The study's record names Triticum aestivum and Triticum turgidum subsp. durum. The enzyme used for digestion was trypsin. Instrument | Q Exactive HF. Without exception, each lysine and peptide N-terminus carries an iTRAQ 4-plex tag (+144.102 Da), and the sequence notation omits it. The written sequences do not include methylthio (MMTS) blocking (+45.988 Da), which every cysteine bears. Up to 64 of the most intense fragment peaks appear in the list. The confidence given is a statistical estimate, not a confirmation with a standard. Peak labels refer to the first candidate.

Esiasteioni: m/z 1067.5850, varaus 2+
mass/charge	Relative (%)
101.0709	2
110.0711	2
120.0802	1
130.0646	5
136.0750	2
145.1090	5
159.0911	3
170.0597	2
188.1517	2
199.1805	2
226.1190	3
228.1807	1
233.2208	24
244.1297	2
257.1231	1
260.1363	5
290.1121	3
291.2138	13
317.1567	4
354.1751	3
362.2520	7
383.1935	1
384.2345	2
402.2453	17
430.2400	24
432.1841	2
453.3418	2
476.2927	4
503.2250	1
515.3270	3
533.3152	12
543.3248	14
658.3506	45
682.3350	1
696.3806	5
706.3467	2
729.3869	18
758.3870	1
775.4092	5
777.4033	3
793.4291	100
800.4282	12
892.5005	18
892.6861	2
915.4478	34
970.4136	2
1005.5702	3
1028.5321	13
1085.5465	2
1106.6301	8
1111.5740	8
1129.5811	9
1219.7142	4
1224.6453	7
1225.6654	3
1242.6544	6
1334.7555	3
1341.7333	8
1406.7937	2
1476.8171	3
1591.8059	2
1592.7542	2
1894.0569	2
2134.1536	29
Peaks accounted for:
291.2138  y(1) +K
362.2520  y(2) +A
476.2927  y(3) +N
533.3152  y(4) +G
696.3806  y(5) +Y
793.4291  y(6) +P
892.5005  y(7) +V
1106.6301  y(9) +TL
1219.7142  y(10) +L
1476.8171  y(13) +AAD
260.1363  b(1) +D
317.1567  b(2) +G
430.2400  b(3) +L
543.3248  b(4) +L
658.3506  b(5) +D
729.3869  b(6) +A
800.4282  b(7) +A
915.4478  b(8) +D
1028.5321  b(9) +L
1129.5811  b(10) +T
1242.6544  b(11) +L
1341.7333  b(12) +V
1111.5740  b(10)-H2O
1224.6453  b(11)-H2O
402.2453  a(3)
515.3270  a(4)
2134.1536  precursor
432.1841  PYGN internal
503.2250  PYGNA internal
136.0750  imm Y
145.1090  cleaved tag
Likeliest peptide: DGLLDAADLTLVPYGNAK
Match probability: 95%
Close rivals: n/a
Modified residues: only the fixed ones
Formula: C90[13C]6H156N22[15N]2O30
Precursor mass error: -0.3 ppm
Cleavages seen: 17 of 17
Precursor neutral mass: 2133.155 Da